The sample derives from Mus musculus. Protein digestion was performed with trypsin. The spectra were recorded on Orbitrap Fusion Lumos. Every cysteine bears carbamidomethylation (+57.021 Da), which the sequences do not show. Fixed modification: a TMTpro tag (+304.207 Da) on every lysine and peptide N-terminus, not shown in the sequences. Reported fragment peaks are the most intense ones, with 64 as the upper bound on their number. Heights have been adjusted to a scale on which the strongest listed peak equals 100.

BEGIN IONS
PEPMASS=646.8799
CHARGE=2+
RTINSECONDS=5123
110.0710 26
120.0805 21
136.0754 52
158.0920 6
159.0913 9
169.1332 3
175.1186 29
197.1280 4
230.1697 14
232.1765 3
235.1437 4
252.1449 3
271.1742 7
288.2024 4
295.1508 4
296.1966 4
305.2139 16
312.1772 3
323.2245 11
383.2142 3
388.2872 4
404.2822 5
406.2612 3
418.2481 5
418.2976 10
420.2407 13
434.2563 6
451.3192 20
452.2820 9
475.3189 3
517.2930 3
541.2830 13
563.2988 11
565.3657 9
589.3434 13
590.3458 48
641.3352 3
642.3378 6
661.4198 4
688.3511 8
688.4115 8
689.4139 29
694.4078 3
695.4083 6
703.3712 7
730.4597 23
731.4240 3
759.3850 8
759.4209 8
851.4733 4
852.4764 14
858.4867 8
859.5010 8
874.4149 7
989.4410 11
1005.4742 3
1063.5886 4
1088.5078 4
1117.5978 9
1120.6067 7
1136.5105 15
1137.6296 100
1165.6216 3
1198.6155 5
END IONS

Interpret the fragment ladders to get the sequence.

Converting the precursor at m/z 646.8799 (2+) to neutral mass gives 1291.745 Da.

Here is the y series, read from the C-terminus and starting from water plus a proton (19.018):
y1 175.1186: +156.1008 = R
y2 288.2024: +113.0838 = L/I
y 730.4597: +442.2573 = a gap (residues unknown)
y 859.5010: +129.0413 = E
How far from the last y ion to MH+? 433.25 = E with the terminal +304.21

Reading the b ions from the N-terminus, with a proton (1.007) as the start:
b1 434.2563: +433.2490 = E with the terminal +304.21
b2 563.2988: +129.0425 = E
b4 759.4209: +196.1221 = perhaps P + V (order unknown)
b5 858.4867: +99.0658 = V
How far from the last b ion to MH+ minus water? 416.26 = a gap (residues unknown)

Across the two ladders, b 858.4867 to the complement of y 288.2024: 147.07 = F

These singly charged ions give only part of the sequence: EE[gap 196.1221]VFLR. L stands for leucine or isoleucine, which have the same mass.

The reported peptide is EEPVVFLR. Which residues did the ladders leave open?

- PV: calculated 196.121, observed 196.1221
Calculated mass 1291.746 Da; observed 1291.745 Da.

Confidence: firm, 99%
Peak annotations: immonium F at 120.0805, y1-17 at 158.0920, y1 at 175.1186, y2-17 at 271.1742, y2 at 288.2024, cleaved tag at 305.2139, a1 at 406.2612, y3-17 at 418.2481, b1 at 434.2563, b2 at 563.2988, b3-18 at 642.3378, y6 at 730.4597, a4 at 731.4240, b4 at 759.4209, b5 at 858.4867, y7 at 859.5010